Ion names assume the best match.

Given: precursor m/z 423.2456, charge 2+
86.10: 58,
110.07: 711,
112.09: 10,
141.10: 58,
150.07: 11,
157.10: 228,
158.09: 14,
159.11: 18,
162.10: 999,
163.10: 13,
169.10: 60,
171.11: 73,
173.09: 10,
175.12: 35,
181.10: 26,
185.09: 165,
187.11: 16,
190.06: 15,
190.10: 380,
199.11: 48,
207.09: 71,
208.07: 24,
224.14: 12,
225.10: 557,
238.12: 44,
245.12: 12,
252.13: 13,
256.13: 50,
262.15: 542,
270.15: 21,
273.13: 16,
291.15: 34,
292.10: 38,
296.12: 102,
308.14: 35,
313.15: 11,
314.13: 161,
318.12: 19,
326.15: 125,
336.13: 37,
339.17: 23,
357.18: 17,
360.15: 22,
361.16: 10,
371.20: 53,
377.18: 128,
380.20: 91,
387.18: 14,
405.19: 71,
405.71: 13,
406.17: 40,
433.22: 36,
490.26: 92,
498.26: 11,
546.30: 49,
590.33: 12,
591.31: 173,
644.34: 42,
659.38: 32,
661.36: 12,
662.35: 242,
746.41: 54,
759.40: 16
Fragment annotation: 86.10 imm. L/I | 112.09 imm. R-NH3 | 158.09 y1-NH3 | 159.11 a2 | 169.10 b2-H2O | 175.12 y1 | 187.11 b2 | 245.12 y2-NH3 | 262.15 y2 | 433.22 y4 | 546.30 y5 | 659.38 y6 | 746.41 y7
Best match: VSILNGSR
Estimated probability: 0.99
Monoisotopic mass: 844.4767 Da; Error: -0.0 ppm; Share of listed intensity explained: 15%; Precursor neutral mass: 844.477 Da; Cleavage: one end was not made by the enzyme; Order not fixed by the main ion series: N5-G6

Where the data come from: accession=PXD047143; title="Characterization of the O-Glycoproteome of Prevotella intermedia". In terms of species, the sample is from Prevotella intermedia ATCC 25611 = DSM 20706. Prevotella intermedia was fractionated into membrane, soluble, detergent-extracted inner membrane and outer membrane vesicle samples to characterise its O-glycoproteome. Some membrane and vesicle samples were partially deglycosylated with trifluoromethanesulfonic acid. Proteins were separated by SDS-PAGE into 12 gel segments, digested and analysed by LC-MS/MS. Experimental condition: strain: ATCC 25611. Enzymatic digestion was performed using trypsin. The data come from Orbitrap Fusion Lumos.